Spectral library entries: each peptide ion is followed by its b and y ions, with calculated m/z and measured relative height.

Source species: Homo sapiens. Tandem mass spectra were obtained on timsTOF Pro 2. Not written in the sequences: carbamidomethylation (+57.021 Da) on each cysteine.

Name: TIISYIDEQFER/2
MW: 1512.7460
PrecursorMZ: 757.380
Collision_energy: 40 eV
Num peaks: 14
215.14 168 b2
304.16 358 y2
328.22 376 b3
415.26 466 b4
451.23 125 y3
578.32 154 b5
579.29 312 y4
708.33 249 y5
823.36 703 y6
936.44 480 y7
1099.51 736 y8
1186.54 999 y9
1299.62 421 y10
1412.71 159 y11

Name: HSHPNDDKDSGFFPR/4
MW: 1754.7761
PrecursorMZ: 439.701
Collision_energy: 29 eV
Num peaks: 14
225.10 999 b2
272.17 216 y2
287.13 702 b5²⁺
362.16 522 b3
419.24 387 y3
566.31 207 y4
623.33 774 y5
649.29 675 y11²⁺
688.28 486 b6
710.36 603 y6
803.31 216 b7
825.39 873 y7
953.48 333 y8
1183.54 99 y10

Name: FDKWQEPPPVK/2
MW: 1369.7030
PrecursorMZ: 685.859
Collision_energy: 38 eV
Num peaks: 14
263.10 370 b2
391.20 468 b3
440.29 573 y4
537.34 349 y5
577.28 873 b4
666.38 517 y6
705.34 433 b5
794.44 286 y7
834.38 349 b6
931.43 370 b7
980.52 999 y8
1028.48 280 b8
1108.61 238 y9
1125.54 461 b9

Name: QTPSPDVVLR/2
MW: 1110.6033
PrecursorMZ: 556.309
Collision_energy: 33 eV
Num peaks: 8
288.20 593 y2
486.34 457 y4
601.37 626 y5
698.42 457 y6
785.45 483 y7
824.41 347 b8
882.50 999 y8
983.55 737 y9

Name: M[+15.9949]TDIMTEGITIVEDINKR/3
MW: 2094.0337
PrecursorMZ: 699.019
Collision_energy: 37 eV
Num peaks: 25
249.09 309 b2
364.12 176 b3
417.26 330 y3
437.24 345 y7²⁺
477.20 279 b4
530.34 573 y4
544.31 771 y9²⁺
608.24 470 b5
629.36 764 y11²⁺
645.37 573 y5
693.88 676 y12²⁺
709.29 397 b6
744.41 999 y13²⁺
774.41 389 y6
809.93 757 y14²⁺
838.33 353 b7
866.47 448 y15²⁺
873.48 617 y7
895.35 470 b8
923.98 838 y16²⁺
986.56 316 y8
1087.61 330 y9
1109.49 404 b10
1257.72 367 y11
1386.76 668 y12

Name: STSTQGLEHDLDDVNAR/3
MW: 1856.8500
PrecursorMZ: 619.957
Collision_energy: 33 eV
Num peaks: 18
360.20 974 y3
459.27 516 y4
527.75 849 y9²⁺
574.29 375 y5
592.27 566 y10²⁺
648.81 674 y11²⁺
677.32 799 y12²⁺
689.32 691 y6
741.35 416 y13²⁺
791.88 733 y14²⁺
802.41 924 y7
835.39 999 y15²⁺
917.43 849 y8
1054.49 250 y9
1056.46 541 b10
1183.53 166 y10
1296.62 208 y11
1353.64 375 y12

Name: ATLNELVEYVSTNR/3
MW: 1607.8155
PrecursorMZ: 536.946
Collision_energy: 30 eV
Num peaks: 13
286.18 485 b3
390.21 745 y3
477.24 999 y4
529.26 477 b5
576.31 634 y5
642.35 350 b6
662.33 67 y11²⁺
739.37 522 y6
741.41 649 b7
868.42 403 y7
870.46 253 b8
967.48 365 y8
1033.52 544 b9

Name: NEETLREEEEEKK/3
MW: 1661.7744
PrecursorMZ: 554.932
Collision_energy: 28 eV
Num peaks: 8
244.09 632 b2
538.76 514 y8²⁺
595.31 529 y9²⁺
645.83 999 y10²⁺
662.34 230 y5
710.35 696 y11²⁺
774.87 436 y12²⁺
872.41 162 b7

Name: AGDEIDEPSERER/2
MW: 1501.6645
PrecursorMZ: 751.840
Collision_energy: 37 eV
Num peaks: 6
460.26 590 y3
601.25 982 b6
773.39 934 y6
902.43 328 y7
1130.54 999 y9
1328.56 737 b12

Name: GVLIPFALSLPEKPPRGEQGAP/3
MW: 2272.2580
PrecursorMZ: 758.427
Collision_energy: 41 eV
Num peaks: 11
270.18 500 b3
383.27 870 b4
788.43 465 y15²⁺
823.95 431 y16²⁺
908.46 293 y9
946.01 999 y18²⁺
1002.55 422 y19²⁺
1059.09 508 y20²⁺
1079.60 723 b21²⁺
1165.60 388 y11
1262.65 560 y12

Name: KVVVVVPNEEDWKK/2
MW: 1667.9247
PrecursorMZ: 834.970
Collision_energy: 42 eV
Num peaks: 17
327.24 392 b3
426.31 465 b4
461.29 324 y3
525.38 290 b5
576.31 278 y4
624.44 999 b6
721.50 392 b7
834.40 329 y6
835.54 136 b8
948.44 131 y7
1045.49 204 y8
1093.63 204 b10
1144.56 426 y9
1243.63 176 y10
1342.70 295 y11
1394.73 539 b12
1441.77 199 y12

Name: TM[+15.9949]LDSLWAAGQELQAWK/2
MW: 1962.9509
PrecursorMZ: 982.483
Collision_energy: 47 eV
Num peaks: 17
404.23 567 y3
477.20 601 b4
532.29 762 y4
564.23 999 b5
677.32 500 b6
774.41 279 y6
863.40 635 b7
934.43 787 b8
959.49 406 y8
1030.53 474 y9
1101.57 491 y10
1190.55 305 b11
1287.65 440 y11
1400.73 457 y12
1432.68 245 b13
1487.76 542 y13
1560.74 237 b14

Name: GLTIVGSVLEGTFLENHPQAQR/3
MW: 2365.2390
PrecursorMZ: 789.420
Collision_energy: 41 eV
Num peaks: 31
272.16 500 b3
374.21 215 y3
385.24 672 b4
484.31 109 b5
502.27 203 y4
541.33 309 b6
546.78 330 y9²⁺
599.33 999 y5
620.32 245 y10²⁺
628.37 142 b7
670.84 263 y11²⁺
699.35 354 y12²⁺
727.43 151 b8
736.38 263 y6
763.87 206 y13²⁺
820.41 412 y14²⁺
850.43 166 y7
869.95 330 y15²⁺
913.46 415 y16²⁺
932.99 173 b18²⁺
941.97 648 y17²⁺
979.47 448 y8
991.51 539 y18²⁺
1048.05 203 y19²⁺
1092.55 236 y9
1098.57 139 y20²⁺
1239.62 106 y10
1340.67 106 y11
1397.69 136 y12
1526.73 121 y13
1639.82 79 y14

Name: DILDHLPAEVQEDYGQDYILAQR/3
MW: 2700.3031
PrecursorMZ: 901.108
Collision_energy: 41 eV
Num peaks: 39
303.18 666 y2
342.20 585 b3
374.21 966 y3
402.72 609 b7²⁺
487.30 934 y4
502.76 828 b9²⁺
503.77 382 y8²⁺
532.28 569 y9²⁺
552.29 495 b10²⁺
594.29 357 b5
600.38 520 y5
613.81 707 y10²⁺
616.32 520 b11²⁺
680.84 999 b12²⁺
707.37 674 b6
738.35 739 b13²⁺
763.45 512 y6
799.88 536 y13²⁺
819.89 593 b14²⁺
848.40 723 b15²⁺
875.46 447 b8
878.47 382 y7
912.43 171 b16²⁺
969.94 828 b17²⁺
1004.50 422 b9
1006.53 398 y8
1051.47 699 b18²⁺
1063.55 690 y9
1103.57 252 b10
1180.56 901 y20²⁺
1226.62 699 y10
1231.63 366 b11
1341.64 544 y11
1360.67 349 b12
1470.69 406 y12
1475.70 569 b13
1598.74 487 y13
1638.76 382 b14
1697.81 479 y14